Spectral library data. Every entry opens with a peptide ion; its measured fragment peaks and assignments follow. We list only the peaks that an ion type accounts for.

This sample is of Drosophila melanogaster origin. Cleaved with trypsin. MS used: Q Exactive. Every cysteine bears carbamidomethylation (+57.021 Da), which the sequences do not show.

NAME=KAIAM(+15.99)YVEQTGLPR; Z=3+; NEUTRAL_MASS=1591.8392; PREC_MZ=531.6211
        mz   Relative        ion
   101.071      0.253      imm Q
   102.055      0.228      imm E
   136.076      0.891      imm Y
   175.119      0.563         y1
   255.143      0.311     y2-NH3
   272.172      0.504         y2
   384.261      0.162         b4
   442.276      1.000         y4
   467.297      0.246   b5-CH4SO
   543.324      0.636         y5
   653.367      0.234     y6-H2O
   671.388      0.417         y6
   694.362      0.405         b6
   782.410      0.280     y7-H2O
   793.419      0.302         b7
   800.426      0.678         y7
//
ID confidence: secure, 99%

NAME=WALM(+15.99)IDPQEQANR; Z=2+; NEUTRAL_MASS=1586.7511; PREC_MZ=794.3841
        mz   Relative        ion
   159.092      0.097      imm W
   175.119      0.048         y1
   230.129      0.059         a2
   233.132      0.017 int LM(+15.99)-CO
   258.123      0.203         b2
   261.127      0.094 int LM(+15.99)
   332.164      0.028 int ALM(+15.99)
   371.207      0.063         b3
   376.153      0.039 int M(+15.99)ID
   488.257      0.032         y4
   489.236      0.034 int LM(+15.99)ID
   518.244      0.071         b4
   631.329      0.025         b5
   746.350      0.037         b6
   825.391      0.040     b7-H2O
   842.410      1.000         y7
   957.446      0.209         y8
  1070.528      0.225         y9
  1217.557      0.041        y10
//
ID confidence: secure, 99%